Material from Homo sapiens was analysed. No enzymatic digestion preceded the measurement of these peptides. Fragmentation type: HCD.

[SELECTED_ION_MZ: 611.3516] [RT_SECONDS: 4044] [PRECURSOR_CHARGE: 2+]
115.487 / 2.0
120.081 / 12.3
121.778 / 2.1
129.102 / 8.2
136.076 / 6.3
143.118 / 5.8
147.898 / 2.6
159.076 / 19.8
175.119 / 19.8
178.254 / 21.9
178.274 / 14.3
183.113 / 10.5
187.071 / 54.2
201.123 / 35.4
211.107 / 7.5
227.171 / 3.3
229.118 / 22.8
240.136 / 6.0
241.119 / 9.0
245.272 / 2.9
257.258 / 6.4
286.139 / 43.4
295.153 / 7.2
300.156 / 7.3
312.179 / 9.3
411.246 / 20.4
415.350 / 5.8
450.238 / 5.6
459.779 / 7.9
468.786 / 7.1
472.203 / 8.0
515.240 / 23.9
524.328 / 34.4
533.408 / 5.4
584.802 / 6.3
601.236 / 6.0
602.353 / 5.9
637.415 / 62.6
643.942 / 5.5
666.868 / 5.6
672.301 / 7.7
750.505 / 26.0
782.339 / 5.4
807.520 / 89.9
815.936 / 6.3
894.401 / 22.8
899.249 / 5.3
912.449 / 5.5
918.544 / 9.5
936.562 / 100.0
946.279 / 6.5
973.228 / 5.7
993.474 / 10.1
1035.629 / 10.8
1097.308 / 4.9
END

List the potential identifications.
DAVEGILIVHR (prob. 99%)

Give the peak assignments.
936.562 y8; 807.520 y7; 637.415 y5; 187.071 b2; 286.139 b3; 201.123 VE-CO internal; 524.328 y4; 750.505 y6; 229.118 VE internal; 411.246 y3; 159.076 a2; 175.119 y1; 1035.629 y9; 918.544 y8-H2O; 312.179 y2; 472.203 b5; 459.779 y8-H2O++; 211.107 VE-H2O internal; 300.156 AVE internal; 295.153 y2-NH3; 468.786 y8++

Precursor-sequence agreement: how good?
m/z calculated: 611.3511. Resulting error: +0.8 ppm.

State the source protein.
SHC SH2 domain-binding protein 1 (SHCBP1, Q8NEM2), residues 442 to 452.